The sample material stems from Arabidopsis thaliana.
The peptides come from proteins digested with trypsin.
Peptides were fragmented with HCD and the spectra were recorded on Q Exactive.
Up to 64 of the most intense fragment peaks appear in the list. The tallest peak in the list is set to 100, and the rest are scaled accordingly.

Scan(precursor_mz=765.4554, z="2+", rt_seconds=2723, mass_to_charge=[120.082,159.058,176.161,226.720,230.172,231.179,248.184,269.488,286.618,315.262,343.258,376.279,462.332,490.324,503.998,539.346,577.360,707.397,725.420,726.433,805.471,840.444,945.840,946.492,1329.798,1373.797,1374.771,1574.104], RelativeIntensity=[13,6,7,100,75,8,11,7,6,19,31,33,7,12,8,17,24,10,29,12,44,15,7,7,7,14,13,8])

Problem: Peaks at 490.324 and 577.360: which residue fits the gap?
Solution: That is a gap of 87.036, so it matches serine (S) (residue mass 87.032).

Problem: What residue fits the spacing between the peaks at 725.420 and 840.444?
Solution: The two peaks differ by 115.024; this matches aspartate (D), residue mass 115.027.

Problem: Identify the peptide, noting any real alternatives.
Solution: [TMT6plex]-LFSIDWYK[TMT6plex]
Chance of being right: 0.99

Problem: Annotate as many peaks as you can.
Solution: 376.28 = y1; 539.35 = y2; 725.42 = y3; 840.44 = y4; 343.26 = b1; 490.32 = b2; 577.36 = b3; 805.47 = b5; 315.26 = a1; 462.33 = a2; 120.08 = F immonium; 230.17 = tag ion; 231.18 = tag ion M+1; 726.43 = y3 M+1

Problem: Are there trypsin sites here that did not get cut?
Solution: None were missed.

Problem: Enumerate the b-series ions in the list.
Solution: b1, b2, b3 and b5.

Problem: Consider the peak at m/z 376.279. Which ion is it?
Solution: m/z 376.279, ion y1, the last residue (K), charge 1+.

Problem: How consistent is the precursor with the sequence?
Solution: A theoretical m/z of 765.4420 puts the error at +17.4 ppm.